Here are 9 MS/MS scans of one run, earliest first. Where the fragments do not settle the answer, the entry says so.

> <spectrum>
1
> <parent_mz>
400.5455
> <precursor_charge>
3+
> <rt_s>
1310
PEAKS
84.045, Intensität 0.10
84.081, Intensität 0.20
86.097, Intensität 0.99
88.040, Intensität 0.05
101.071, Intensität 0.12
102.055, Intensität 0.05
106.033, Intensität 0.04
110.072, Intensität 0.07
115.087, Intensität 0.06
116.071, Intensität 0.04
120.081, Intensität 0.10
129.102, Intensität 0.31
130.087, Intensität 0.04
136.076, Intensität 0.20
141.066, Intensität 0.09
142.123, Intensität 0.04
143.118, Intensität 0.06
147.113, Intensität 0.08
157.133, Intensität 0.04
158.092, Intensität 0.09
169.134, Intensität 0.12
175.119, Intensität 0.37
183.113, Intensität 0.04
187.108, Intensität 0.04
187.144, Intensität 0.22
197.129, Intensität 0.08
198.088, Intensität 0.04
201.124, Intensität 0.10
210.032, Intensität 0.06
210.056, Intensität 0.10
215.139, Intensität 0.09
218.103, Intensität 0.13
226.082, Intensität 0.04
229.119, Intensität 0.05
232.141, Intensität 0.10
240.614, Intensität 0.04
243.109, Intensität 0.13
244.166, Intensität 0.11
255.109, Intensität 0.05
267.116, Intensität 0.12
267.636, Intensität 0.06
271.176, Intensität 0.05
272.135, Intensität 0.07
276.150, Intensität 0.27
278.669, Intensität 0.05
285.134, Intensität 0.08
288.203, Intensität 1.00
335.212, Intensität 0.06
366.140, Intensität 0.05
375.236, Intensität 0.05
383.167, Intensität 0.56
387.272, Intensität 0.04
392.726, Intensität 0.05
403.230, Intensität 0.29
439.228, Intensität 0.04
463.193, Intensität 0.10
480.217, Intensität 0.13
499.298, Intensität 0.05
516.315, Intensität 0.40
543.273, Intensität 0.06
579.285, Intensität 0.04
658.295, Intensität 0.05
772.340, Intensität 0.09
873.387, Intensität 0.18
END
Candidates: no reliable match
Measured neutral mass: 1198.615 Da

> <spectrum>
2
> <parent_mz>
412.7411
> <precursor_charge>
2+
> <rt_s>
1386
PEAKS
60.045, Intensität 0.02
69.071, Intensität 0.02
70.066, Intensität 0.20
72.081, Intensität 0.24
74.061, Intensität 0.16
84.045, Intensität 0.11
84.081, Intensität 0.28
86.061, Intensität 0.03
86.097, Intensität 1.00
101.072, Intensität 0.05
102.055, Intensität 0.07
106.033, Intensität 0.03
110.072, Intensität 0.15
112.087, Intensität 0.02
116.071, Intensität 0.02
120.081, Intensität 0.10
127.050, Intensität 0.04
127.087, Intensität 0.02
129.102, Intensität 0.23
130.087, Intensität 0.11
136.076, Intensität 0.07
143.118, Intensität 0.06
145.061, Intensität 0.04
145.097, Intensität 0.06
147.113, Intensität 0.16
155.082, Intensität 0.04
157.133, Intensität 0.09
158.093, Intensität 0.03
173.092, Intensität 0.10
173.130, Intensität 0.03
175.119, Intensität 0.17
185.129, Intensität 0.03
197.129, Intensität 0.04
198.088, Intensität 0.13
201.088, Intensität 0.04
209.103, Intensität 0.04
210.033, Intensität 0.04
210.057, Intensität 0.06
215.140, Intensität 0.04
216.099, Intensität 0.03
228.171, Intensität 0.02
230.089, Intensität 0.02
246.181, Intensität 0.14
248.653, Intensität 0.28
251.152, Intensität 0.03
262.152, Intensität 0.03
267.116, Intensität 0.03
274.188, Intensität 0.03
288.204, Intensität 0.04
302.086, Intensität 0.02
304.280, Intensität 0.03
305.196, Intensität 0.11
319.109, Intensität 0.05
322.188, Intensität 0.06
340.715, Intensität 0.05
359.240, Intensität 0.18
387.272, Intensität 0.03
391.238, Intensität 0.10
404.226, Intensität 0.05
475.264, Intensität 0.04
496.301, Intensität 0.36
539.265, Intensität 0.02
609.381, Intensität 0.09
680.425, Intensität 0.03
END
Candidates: unknown
Measured neutral mass: 823.468 Da

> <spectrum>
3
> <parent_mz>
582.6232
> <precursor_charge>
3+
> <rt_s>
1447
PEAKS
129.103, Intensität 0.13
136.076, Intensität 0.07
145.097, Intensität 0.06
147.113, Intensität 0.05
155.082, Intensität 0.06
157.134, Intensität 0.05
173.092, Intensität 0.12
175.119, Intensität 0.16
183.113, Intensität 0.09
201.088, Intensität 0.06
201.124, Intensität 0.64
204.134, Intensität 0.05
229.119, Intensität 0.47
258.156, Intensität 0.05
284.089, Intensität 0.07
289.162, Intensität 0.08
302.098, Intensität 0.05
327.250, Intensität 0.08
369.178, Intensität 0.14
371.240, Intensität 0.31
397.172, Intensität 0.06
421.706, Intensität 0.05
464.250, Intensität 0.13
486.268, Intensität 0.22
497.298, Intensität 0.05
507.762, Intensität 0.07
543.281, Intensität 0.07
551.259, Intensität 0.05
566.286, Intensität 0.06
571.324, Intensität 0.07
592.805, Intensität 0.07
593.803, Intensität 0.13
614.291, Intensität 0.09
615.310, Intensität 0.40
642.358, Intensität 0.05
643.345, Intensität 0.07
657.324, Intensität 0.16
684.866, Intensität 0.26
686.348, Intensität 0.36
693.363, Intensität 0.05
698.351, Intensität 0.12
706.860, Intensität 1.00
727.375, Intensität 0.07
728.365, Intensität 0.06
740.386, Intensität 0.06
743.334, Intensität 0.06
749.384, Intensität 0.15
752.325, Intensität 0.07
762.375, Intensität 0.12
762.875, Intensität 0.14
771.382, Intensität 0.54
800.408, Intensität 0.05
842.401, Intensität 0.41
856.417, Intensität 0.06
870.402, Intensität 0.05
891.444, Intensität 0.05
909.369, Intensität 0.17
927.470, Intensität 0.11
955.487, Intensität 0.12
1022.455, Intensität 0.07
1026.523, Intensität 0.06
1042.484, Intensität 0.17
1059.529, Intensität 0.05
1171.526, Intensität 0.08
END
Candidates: no peptide assigned
Measured neutral mass: 1744.848 Da

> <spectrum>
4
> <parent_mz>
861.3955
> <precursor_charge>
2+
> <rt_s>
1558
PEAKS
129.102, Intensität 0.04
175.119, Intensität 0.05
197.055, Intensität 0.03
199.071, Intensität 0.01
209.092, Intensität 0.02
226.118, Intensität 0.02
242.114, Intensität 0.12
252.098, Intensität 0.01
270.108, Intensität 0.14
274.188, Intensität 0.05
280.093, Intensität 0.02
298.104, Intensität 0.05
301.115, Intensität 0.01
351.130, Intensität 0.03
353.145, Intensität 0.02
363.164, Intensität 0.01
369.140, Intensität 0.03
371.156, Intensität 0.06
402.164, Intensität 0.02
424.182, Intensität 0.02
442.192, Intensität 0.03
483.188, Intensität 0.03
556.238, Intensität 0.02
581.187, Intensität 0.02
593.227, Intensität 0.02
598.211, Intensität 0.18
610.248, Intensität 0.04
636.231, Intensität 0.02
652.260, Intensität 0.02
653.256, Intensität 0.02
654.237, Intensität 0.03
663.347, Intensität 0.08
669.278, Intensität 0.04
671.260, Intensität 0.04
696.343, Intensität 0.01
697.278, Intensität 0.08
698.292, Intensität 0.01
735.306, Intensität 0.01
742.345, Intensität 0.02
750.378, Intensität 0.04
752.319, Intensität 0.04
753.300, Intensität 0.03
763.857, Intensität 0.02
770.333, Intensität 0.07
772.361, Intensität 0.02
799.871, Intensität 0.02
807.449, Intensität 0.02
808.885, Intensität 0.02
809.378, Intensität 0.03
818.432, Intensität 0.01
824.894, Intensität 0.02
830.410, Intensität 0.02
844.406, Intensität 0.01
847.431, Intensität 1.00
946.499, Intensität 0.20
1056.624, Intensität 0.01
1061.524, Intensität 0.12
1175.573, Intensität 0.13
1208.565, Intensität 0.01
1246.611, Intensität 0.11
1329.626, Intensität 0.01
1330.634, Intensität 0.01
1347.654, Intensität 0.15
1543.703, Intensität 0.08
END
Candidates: unknown
Measured neutral mass: 1720.776 Da

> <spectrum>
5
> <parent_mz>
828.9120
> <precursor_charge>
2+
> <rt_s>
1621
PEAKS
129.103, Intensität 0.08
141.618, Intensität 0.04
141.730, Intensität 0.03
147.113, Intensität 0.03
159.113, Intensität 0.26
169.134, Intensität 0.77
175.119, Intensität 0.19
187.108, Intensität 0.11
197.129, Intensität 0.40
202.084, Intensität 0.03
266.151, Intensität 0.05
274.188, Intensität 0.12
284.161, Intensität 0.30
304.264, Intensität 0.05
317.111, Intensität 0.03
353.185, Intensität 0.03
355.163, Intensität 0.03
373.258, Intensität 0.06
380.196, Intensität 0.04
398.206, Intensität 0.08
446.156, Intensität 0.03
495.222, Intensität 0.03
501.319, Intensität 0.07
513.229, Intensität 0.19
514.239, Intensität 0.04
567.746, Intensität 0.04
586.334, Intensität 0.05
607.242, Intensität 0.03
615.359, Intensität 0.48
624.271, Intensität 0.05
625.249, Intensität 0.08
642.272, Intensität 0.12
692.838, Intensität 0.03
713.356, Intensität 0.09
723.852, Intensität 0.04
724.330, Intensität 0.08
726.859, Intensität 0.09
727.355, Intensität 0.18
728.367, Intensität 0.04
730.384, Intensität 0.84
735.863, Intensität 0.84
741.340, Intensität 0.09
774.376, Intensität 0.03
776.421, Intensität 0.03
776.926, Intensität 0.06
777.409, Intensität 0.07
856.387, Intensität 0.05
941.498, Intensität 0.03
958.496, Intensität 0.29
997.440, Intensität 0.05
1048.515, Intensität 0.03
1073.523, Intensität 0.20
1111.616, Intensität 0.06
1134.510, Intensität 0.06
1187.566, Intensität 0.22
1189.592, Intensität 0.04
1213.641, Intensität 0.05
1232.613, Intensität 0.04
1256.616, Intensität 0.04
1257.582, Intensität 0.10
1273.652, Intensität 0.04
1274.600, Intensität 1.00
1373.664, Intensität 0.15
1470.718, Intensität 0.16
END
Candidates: no confident match
Measured neutral mass: 1655.809 Da

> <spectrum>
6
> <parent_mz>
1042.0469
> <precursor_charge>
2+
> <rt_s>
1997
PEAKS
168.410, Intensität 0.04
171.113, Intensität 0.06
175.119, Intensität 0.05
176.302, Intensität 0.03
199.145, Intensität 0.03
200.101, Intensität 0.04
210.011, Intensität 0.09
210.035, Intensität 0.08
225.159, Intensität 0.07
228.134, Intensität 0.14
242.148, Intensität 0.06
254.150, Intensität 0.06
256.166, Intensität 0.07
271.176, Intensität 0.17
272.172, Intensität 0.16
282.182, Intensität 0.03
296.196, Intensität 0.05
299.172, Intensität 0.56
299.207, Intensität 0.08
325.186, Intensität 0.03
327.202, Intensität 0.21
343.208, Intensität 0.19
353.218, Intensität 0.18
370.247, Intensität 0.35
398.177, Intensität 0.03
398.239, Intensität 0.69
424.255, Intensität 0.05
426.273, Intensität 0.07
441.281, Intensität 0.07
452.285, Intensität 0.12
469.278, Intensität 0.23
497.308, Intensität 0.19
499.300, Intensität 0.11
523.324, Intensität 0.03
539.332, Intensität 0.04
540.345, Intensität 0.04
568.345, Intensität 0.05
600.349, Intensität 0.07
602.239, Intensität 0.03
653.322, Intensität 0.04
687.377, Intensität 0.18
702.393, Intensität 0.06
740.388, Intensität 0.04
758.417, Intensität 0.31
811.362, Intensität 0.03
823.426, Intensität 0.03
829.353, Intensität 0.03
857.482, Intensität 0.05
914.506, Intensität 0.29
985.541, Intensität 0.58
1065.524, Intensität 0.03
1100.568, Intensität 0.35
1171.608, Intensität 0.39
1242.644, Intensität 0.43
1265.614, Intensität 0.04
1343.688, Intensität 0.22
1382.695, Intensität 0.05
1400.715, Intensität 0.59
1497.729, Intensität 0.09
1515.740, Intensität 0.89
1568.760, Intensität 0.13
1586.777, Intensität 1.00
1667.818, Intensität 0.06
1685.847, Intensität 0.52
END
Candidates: none found
Measured neutral mass: 2082.079 Da

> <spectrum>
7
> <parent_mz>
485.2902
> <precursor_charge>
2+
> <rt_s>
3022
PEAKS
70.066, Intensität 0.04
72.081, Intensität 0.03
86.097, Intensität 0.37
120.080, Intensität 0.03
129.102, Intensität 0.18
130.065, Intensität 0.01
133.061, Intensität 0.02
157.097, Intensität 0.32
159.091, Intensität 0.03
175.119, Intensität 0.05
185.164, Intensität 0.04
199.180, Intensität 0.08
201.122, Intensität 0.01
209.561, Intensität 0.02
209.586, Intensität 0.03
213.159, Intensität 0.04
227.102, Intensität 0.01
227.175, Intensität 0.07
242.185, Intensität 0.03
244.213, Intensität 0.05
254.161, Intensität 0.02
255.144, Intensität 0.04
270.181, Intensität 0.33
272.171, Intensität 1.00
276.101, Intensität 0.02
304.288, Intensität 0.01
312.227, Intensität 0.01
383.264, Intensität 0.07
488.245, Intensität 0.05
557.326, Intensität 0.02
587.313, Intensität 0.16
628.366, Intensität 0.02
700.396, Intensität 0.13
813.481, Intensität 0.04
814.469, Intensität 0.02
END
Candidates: {"GLVISDLPR": "long shot", "GVLISDLPR": "long shot"}
Measured neutral mass: 968.566 Da
Annotation (top candidate): 272.171 -> y2, 86.097 -> immonium L/I, 270.181 -> b3, 587.313 -> y5, 700.396 -> y6, 383.264 -> b4, 175.119 -> y1, 70.066 -> immonium P, 213.159 -> int. LV, 185.164 -> int. LV-CO, 255.144 -> y2-NH3, 242.185 -> a3, 72.081 -> immonium V, 254.161 -> y2-H2O, 201.122 -> int. IS

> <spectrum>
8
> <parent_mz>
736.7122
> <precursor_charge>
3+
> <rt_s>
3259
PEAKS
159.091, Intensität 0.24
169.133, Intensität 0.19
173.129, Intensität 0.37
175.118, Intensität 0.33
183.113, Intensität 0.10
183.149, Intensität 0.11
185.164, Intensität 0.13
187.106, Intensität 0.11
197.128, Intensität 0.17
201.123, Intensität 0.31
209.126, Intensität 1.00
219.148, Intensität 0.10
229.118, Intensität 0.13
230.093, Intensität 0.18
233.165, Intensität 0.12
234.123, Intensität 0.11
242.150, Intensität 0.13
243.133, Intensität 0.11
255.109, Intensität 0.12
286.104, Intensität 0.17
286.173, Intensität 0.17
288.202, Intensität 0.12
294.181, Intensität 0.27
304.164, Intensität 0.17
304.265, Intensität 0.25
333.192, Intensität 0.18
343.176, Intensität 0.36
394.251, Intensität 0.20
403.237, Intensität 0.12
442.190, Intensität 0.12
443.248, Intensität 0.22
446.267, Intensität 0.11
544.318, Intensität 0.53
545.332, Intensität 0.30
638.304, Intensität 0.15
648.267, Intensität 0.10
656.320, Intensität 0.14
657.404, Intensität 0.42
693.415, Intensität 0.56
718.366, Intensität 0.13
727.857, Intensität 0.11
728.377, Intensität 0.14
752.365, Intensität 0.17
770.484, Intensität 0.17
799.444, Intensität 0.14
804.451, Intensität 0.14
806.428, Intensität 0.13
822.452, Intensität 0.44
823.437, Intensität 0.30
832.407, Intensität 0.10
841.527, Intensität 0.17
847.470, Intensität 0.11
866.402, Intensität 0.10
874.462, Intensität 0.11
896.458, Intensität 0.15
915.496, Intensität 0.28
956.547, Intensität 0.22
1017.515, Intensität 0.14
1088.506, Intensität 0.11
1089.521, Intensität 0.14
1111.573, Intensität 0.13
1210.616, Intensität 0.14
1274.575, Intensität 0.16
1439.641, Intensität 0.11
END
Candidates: {"DDTANVAHLDSLDALIQQLR": "very likely"}
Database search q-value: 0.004
Protein's organism: Toxoplasma gondii
Measured neutral mass: 2207.115 Da
Annotation: 544.318 -> y4, 657.404 -> y5, 175.118 -> y1, 956.547 -> y8, 770.484 -> y6, 841.527 -> y7, 1017.515 -> b19(2+), 288.202 -> y2

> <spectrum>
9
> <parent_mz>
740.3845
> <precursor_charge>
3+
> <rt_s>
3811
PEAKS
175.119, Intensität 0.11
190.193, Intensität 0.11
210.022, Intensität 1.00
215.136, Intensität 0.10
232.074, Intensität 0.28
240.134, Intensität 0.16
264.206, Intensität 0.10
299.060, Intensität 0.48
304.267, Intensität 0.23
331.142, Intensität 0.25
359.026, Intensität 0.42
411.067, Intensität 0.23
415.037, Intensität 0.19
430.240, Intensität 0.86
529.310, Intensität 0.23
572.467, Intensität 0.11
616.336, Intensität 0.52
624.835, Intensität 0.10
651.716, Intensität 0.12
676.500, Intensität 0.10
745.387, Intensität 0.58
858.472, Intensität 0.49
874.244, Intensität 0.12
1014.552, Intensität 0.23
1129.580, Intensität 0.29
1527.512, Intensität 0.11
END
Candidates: no reliable match
Measured neutral mass: 2218.132 Da

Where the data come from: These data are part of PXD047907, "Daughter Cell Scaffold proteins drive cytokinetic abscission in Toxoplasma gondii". Species: Toxoplasma gondii GT1. Sample details: material: tachyzoites. Proteolysis: trypsin. Spectrometer: Q Exactive.